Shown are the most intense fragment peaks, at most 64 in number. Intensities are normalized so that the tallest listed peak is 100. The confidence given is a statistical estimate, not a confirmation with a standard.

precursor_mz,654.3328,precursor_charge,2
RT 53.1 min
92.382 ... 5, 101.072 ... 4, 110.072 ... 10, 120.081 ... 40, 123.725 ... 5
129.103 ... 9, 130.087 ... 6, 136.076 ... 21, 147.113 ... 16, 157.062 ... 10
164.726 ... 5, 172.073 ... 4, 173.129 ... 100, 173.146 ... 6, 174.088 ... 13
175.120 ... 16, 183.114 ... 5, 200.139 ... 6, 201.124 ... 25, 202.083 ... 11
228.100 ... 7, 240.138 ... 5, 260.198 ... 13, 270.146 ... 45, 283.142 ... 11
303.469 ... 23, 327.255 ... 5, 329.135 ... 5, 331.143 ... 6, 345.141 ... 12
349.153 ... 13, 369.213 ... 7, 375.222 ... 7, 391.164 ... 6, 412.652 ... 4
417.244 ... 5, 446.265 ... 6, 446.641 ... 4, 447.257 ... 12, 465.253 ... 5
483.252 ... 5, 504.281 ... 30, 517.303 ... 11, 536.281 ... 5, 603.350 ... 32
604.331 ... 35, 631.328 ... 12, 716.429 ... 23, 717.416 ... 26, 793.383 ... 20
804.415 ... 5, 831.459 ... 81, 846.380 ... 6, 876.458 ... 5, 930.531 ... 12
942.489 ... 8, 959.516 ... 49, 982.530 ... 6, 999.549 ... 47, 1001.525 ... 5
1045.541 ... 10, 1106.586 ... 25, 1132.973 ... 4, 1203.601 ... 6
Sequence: NSFQDLVSLER - confident
Formula: C56H90N16O20 | Calculated mass: 1306.6517 Da | Precursor error: -0.5 ppm | Intensity explained: 37% | Cleavages seen: 8 of 10 | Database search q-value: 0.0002 | Neutral mass: 1306.651 Da
Peak assignments: imm Q = 101.072 | imm F = 120.081 | a2 = 174.088 | y1 = 175.120 | b2 = 202.083 | b3-H2O = 331.143 | b3 = 349.153 | internal-FQD = 391.164 | y3 = 417.244 | y4 = 504.281 | y5 = 603.350 | y6 = 716.429 | y7 = 831.459 | y8-NH3 = 942.489 | y8 = 959.516 | y9 = 1106.586

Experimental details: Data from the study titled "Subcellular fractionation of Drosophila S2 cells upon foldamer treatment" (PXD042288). The biological material was derived from Drosophila melanogaster. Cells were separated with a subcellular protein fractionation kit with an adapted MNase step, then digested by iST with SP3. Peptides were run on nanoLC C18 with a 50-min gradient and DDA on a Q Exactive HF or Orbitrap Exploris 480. Sample conditions: material: cultured cells; medium: Schneider's Drosophila medium; time: 48 h. The peptides come from proteins digested with trypsin. MS/MS on Q Exactive HF, fragmentation by HCD.